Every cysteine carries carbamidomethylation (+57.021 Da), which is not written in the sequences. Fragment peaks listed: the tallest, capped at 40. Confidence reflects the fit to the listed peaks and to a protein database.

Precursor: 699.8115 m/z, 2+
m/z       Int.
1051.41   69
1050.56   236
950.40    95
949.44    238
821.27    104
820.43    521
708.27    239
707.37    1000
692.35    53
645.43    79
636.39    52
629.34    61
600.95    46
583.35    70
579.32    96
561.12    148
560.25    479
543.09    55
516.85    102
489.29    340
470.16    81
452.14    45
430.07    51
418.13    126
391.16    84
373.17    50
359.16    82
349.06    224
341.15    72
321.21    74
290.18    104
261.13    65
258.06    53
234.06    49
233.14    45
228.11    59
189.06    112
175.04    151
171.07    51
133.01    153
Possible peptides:
1) MGCTEIFAAQDR (prob. 99%)
Molecular formula: C57H91N17O20S2 | Calculated monoisotopic mass: 1397.6068 Da | Bonds covered: 10 of 11 | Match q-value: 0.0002 | Order not fixed by the main ion series: M1-G2
Peak labels: {"y1": 175.04, "y2": 290.18, "y3": 418.13, "y4": 489.29, "y5": 560.25, "y6": 707.37, "y7": 820.43, "y8": 949.44, "y9": 1050.56, "b2": 189.06, "b3": 349.06, "b5": 579.32, "b6": 692.35, "y9-H2O++": 516.85, "b2-H2O": 171.07, "a3": 321.21, "y6 isotope": 708.27, "y7 isotope": 821.27, "y8 isotope": 950.40, "y9 isotope": 1051.41}

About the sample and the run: Species listed for the study: Rhizobium sp. Leaf68 and Sphingomonas sp. Leaf257. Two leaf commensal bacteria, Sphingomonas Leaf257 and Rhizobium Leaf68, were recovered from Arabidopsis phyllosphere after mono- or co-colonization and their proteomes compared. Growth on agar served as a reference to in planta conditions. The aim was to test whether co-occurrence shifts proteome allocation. The proteins were cleaved with trypsin. Fragmentation: HCD; instrument: Orbitrap Fusion. MS2 resolution: low (0.5 m/z tolerance).